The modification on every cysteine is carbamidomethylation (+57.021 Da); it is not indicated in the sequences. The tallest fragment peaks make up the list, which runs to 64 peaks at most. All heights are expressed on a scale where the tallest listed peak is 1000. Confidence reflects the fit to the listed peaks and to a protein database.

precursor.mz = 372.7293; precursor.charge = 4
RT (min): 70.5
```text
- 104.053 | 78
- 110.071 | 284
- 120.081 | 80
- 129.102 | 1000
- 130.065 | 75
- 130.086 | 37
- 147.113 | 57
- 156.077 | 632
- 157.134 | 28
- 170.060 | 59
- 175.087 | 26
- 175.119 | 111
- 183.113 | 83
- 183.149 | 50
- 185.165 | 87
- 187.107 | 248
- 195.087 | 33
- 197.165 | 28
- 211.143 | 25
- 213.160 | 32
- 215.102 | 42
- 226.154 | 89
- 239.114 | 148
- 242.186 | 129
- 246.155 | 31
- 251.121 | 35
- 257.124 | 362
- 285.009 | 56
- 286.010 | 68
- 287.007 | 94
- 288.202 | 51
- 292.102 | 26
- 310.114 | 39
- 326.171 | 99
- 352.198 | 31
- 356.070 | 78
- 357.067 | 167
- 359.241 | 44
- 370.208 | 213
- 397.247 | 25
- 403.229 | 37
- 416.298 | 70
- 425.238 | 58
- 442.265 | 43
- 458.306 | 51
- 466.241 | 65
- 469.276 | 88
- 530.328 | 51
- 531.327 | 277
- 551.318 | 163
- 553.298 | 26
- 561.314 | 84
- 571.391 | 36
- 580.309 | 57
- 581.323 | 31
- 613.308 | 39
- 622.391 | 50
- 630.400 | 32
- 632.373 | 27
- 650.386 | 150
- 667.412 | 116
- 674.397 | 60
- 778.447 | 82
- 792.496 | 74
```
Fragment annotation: [(110.071, "imm(H)"), (156.077, "y1"), (239.114, "y2-H2O"), (242.186, "b2"), (257.124, "y2"), (326.171, "internal-PID"), (352.198, "y3-H2O"), (370.208, "y3"), (425.238, "internal-PIDV"), (442.265, "internal-QVIT"), (469.276, "y4"), (551.318, "internal-PKPID"), (553.298, "internal-PIDVQ"), (580.309, "y5-NH3"), (650.386, "internal-PKPIDV"), (792.496, "b7")]
What it could be:
1. LKPKPIDVQVITH 99%
Chemical formula: C69H118N18O18 | Theoretical neutral mass: 1486.8871 Da | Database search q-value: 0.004 | From protein: Actin-related protein 3 (Actr3, Q99JY9) | Residues: 358-370 | Species: Mus musculus | Peptide ends: one end was not made by the enzyme | Residues whose order the peaks leave open: L1-K2, P3-D7, V8-Q9

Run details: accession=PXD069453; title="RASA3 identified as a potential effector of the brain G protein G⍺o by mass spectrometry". Species: Mus musculus. Recorded for this sample: material: whole brain lysate immunoprecipitate; treatment: control IgG IP; extract: gel plug in-gel tryptic digest. The protein sample was treated with trypsin for digestion. These are HCD spectra acquired on Q Exactive Plus.